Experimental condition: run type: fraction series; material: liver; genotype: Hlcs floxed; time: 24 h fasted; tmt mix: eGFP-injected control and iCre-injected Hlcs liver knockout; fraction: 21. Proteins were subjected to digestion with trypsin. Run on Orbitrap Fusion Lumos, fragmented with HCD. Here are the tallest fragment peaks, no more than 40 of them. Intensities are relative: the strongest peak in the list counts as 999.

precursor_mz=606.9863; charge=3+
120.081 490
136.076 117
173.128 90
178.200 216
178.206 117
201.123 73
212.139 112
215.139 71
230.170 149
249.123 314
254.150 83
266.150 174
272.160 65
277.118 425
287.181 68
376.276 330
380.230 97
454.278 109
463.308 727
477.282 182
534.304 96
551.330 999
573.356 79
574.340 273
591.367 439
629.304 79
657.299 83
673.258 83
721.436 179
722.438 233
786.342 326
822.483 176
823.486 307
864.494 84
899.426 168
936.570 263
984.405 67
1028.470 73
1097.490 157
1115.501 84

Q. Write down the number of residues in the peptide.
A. Its length is 13 residues.

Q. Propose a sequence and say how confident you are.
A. {"LDYQHEIESLQSK[+229.1629]": 0.99}

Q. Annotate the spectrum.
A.
463.308	y2
591.367	y3
376.276	y1
786.342	b6
574.340	y3-NH3
899.426	b7
1097.490	b9-H2O
230.170	whole tag
136.076	imm Y
1115.501	b9
657.299	b5
573.356	y3-H2O
629.304	a5
1028.470	b8
201.123	a2
287.181	y3-H2O^2+